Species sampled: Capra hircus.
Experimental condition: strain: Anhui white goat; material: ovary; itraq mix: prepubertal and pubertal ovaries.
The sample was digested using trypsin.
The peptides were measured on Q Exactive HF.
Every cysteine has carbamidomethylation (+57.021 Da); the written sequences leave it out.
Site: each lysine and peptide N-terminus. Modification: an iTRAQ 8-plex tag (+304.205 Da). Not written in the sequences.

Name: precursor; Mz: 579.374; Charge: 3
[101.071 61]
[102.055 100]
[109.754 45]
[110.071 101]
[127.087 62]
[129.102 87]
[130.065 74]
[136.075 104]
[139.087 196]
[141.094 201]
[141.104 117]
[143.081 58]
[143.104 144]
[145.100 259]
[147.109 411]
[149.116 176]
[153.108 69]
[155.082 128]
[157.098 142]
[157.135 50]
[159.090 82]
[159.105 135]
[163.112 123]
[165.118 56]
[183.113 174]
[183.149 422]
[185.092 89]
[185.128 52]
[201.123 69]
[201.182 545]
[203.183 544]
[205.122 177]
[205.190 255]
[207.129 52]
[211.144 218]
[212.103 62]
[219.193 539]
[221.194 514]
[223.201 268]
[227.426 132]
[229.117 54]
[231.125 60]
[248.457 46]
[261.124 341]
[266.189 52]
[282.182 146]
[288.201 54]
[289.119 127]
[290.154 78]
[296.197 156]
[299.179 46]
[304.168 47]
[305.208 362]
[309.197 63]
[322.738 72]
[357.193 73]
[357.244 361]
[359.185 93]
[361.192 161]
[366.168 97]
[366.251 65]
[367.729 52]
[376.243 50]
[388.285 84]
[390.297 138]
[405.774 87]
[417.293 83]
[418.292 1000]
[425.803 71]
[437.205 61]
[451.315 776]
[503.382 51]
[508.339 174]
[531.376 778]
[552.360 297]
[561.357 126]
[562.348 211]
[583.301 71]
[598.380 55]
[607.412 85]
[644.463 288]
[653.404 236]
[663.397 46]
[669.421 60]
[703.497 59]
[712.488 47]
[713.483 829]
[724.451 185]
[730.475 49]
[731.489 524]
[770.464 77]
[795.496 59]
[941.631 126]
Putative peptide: IILSPLAATTK
Probability correct: 99%
Lower-ranked matches: nothing close
PTMs: only the fixed ones
Molecular formula: C66[13C]14H142N18[15N]2O21
Theoretical neutral mass: 1735.1069 Da
Backbone bonds with an ion: 9 of 10
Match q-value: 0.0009
Measured neutral mass: 1735.100 Da
Order not shown by the fragments: P5-L6
Identified fragments: 451.315: y1, 552.360: y2, 653.404: y3, 724.451: y4, 795.496: y5, 418.292: b1, 531.376: b2, 644.463: b3, 731.489: b4, 941.631: b6, 713.483: b4-H2O, 390.297: a1, 503.382: a2, 703.497: a4, 305.208: whole tag